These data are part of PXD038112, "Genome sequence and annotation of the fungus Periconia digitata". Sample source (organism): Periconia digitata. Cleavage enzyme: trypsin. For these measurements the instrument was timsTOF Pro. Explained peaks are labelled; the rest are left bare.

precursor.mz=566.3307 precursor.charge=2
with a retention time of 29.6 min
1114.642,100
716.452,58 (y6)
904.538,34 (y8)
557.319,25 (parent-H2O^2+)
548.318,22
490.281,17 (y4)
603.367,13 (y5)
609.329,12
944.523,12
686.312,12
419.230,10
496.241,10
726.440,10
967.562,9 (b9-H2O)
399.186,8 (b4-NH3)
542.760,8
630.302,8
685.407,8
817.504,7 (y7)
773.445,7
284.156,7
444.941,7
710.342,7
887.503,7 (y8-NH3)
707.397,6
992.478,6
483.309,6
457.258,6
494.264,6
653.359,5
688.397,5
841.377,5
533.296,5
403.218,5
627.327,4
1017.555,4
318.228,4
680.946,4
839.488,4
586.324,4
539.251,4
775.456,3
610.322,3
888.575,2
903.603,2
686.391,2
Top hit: QVSTLLTELK
Confidence: very strong
Other contenders: none
Mass error: -6.9 ppm
Share of listed intensity explained: 35%
Bonds covered: 5 of 9
Protein match: acetyl-CoA C-acyltransferase (PDIGIT_LOCUS3605, A0A9W4U690)
Position in protein: 419-428
Observed mass: 1130.647 Da